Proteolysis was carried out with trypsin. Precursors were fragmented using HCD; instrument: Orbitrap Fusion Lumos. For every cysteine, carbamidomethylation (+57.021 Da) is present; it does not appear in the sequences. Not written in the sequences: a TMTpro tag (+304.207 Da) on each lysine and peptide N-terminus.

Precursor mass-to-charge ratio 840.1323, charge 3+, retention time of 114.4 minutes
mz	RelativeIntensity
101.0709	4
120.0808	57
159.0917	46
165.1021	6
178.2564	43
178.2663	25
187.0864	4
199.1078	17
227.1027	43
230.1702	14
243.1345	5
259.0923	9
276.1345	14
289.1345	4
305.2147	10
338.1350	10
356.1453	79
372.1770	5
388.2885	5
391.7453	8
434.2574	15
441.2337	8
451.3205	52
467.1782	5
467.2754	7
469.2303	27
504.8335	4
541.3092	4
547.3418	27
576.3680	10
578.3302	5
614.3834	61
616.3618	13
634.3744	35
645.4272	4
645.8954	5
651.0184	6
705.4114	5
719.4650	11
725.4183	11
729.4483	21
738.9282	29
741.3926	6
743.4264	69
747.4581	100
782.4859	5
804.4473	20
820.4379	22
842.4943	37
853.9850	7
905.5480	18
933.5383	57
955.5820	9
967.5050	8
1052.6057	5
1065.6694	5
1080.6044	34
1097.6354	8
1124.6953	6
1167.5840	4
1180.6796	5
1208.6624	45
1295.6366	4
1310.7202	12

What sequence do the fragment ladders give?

At charge 3+, a precursor m/z of 840.1323 gives a neutral mass of 2517.375 Da.

y ions in order from the C-terminus, measured from water plus a proton (19.018):
y1 451.3205: +432.3027 = K(+304.21)
y2 614.3834: +163.0629 = Y
y3 743.4264: +129.0430 = E
y4 842.4943: +99.0679 = V
y5 955.5820: +113.0877 = L/I
y 1310.7202: +355.1382 = residues left unassigned
The whole peptide (MH+) lies 1207.66 above the last y ion, matching residues left unassigned

b series (read from the N-terminus; start 1.007, a proton):
b1 434.2574: +433.2501 = E with the terminal +304.21
b2 547.3418: +113.0844 = L/I
b3 634.3744: +87.0326 = S
b4 747.4581: +113.0837 = L/I
b5 933.5383: +186.0802 = W
b6 1080.6044: +147.0661 = F
b7 1208.6624: +128.0580 = Q

The steps fix ELSLWFQ<355.1382>LVEYK, where a mass stands for residues that they leave open. Leu and Ile weigh the same, so both are written L.

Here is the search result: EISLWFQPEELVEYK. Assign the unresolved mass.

- PEE: calculated 355.138, observed 355.1382
Total: 2517.365 Da calculated, 2517.375 Da from the precursor.

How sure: 0.99
Labelled peaks:
- y1, 451.32
- y2, 614.38
- y3, 743.43
- y4, 842.49
- y5, 955.58
- y8, 1310.72
- b1, 434.26
- b2, 547.34
- b3, 634.37
- b4, 747.46
- b5, 933.54
- b6, 1080.60
- b7, 1208.66
- y3-H2O, 725.42
- b3-H2O, 616.36
- b4-H2O, 729.45
- a4, 719.47
- a5, 905.55
- a6, 1052.61
- int PE-CO, 199.11
- int PE, 227.10
- int EL, 243.13
- int EE, 259.09
- int FQ, 276.13
- int PEE-H2O, 338.14
- int PEE, 356.15
- int EEL, 372.18
- int PEEL, 469.23
- imm Q, 101.07
- imm F, 120.08
- imm W, 159.09
- intact tag, 305.21